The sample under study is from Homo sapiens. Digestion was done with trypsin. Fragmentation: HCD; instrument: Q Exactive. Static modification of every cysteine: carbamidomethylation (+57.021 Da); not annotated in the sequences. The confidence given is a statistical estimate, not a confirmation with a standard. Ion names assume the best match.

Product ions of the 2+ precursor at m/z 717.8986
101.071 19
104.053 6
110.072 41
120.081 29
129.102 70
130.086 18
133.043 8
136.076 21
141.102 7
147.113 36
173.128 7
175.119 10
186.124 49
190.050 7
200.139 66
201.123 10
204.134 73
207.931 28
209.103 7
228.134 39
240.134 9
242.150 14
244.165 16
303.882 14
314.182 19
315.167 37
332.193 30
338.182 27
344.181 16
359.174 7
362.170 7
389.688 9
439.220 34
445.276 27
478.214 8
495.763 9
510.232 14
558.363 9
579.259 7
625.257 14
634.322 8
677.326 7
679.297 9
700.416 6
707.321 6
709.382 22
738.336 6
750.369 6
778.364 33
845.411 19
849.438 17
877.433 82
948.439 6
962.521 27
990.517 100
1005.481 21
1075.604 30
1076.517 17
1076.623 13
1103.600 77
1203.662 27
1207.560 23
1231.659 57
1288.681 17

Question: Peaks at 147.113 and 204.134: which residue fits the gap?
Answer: The separation is 57.021, consistent with glycine (G) at residue mass 57.021.

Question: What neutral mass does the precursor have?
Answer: 1433.783 Da, obtained as 2 × (m/z − 1.00728).

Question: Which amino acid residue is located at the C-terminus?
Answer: Lysine, K.

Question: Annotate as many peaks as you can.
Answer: y1 at 147.113; y2 at 204.134; y3 at 332.193; y4 at 445.276; y5 at 558.363; b5 at 679.297; b6 at 778.364; b6++ at 389.688; b7 at 877.433; b7++ at 439.220; b8 at 990.517; b8++ at 495.763; b9 at 1103.600; b10 at 1231.659; b11 at 1288.681; y1-H2O at 129.102; y1-NH3 at 130.086; y2-H2O at 186.124; y3-H2O at 314.182; y3-NH3 at 315.167; a6 at 750.369; a7 at 849.438; a8 at 962.521; a9 at 1075.604; a10 at 1203.662; precursor-NH3++ at 709.382; int LQ at 242.150; int CVV at 359.174; imm(Q) at 101.071; imm(C(cam)) at 133.043; imm(Y) at 136.076

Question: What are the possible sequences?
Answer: RAYQCVVLLQGK
ID confidence: very high

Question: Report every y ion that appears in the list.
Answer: y1, y2, y3, y4 and y5.